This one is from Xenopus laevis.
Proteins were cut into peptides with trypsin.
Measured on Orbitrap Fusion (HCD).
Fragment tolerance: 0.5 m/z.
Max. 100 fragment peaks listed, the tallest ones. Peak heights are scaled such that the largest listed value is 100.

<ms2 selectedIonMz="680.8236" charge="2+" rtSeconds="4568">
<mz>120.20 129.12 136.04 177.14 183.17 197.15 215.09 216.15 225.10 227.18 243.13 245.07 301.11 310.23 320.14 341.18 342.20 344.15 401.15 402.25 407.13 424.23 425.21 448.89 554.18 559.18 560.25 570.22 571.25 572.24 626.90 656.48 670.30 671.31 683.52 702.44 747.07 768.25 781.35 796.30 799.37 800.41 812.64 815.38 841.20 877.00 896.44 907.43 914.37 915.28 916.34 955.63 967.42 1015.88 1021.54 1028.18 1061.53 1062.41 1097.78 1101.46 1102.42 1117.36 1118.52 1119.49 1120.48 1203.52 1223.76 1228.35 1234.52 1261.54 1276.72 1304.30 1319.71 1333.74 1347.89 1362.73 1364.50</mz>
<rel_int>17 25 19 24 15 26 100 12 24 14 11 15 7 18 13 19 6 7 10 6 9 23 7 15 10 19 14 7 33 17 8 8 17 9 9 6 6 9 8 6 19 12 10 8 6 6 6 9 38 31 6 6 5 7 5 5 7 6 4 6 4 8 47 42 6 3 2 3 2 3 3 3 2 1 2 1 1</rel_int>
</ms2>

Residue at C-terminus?
K, lysine.

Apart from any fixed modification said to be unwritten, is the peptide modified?
Nope.

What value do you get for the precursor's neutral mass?
1359.633 Da, the result of (m/z minus 1.00728) times 2.

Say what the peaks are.
y2 +YK = 310.23; y3 +N = 424.23; y4 +F = 571.25; y5 +V = 670.30; y6 +E = 799.37; y7 +D = 914.37; y8 +F = 1061.53; y9 +G = 1118.52; b2 +EI = 243.13; y1-H2O = 129.12; y3-NH3 = 407.13; y4-NH3 = 554.18; y6-H2O = 781.35; y7-H2O = 896.44; y7-H2O++ = 448.89; y9-NH3 = 1101.46; b2-H2O = 225.10; a2 = 215.09; immonium F = 120.20; immonium Y = 136.04; y3 isotope = 425.21; y5 isotope = 671.31; y6 isotope = 800.41; y8 isotope = 1062.41; y9-NH3 isotope = 1102.42; y9 isotope = 1119.49

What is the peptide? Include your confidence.
EIGFDEVFNYK, probability 0.99